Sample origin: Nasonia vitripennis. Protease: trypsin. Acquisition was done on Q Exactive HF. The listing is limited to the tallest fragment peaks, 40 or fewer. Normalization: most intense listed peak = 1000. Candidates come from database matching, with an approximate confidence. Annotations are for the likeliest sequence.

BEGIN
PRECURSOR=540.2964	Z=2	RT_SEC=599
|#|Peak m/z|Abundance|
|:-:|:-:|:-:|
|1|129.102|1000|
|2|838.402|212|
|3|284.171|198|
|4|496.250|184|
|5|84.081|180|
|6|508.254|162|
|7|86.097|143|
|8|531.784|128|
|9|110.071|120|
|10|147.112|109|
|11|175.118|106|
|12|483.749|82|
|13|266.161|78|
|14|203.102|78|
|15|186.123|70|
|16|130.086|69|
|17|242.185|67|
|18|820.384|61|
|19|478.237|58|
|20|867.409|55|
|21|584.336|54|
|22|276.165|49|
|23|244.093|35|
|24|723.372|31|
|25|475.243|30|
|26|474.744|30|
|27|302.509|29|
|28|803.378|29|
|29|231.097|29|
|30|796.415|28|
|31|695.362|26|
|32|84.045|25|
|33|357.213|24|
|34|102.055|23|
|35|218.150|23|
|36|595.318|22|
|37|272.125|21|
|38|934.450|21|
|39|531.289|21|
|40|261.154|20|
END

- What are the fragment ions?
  {"147.112": "y1", "284.171": "y2", "496.250": "y4", "595.318": "y5", "723.372": "y6", "838.402": "y7", "483.749": "y8++", "242.185": "b2", "357.213": "b3", "584.336": "b5", "796.415": "b7", "129.102": "y1-H2O", "130.086": "y1-NH3", "266.161": "y2-H2O", "478.237": "y4-H2O", "820.384": "y7-H2O", "474.744": "y8-H2O++", "475.243": "y8-NH3++", "531.289": "p-H2O++", "531.784": "p-NH3++", "244.093": "int(DQ)", "84.045": "imm. Q-NH3", "84.081": "imm. K-NH3", "86.097": "imm. L/I", "110.071": "imm. H"}

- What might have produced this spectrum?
  IKDQVPDHK
Match probability: 99%
Lower-ranked matches: none close

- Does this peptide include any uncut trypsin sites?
  Missed after K2; count 1.